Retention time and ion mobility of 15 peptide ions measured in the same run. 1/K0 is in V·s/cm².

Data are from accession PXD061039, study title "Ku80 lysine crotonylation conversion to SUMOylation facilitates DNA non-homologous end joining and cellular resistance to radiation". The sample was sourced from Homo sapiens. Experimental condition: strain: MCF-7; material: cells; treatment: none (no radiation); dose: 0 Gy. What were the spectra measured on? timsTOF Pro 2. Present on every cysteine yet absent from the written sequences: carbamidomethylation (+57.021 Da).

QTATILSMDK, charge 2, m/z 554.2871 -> 1/K0 0.892, RT 23.4 min
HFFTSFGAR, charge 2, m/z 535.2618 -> 1/K0 0.900, RT 23.1 min
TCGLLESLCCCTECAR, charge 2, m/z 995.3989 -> 1/K0 1.160, RT 46.0 min
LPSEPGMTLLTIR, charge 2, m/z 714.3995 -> 1/K0 1.008, RT 59.3 min
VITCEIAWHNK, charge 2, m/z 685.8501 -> 1/K0 1.002, RT 20.3 min
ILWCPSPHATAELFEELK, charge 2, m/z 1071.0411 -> 1/K0 1.249, RT 71.4 min
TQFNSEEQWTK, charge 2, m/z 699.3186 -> 1/K0 0.972, RT 17.7 min
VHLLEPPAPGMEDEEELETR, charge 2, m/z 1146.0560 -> 1/K0 1.255, RT 45.2 min
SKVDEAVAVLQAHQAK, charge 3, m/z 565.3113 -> 1/K0 0.905, RT 23.0 min
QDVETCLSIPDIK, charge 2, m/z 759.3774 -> 1/K0 1.033, RT 49.1 min
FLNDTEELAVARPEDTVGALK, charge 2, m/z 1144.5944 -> 1/K0 1.292, RT 51.6 min
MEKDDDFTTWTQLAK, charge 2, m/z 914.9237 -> 1/K0 1.141, RT 45.0 min
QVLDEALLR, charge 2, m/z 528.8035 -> 1/K0 0.881, RT 36.8 min
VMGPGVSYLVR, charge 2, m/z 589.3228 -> 1/K0 0.936, RT 38.0 min
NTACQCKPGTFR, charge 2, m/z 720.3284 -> 1/K0 0.987, RT 4.4 min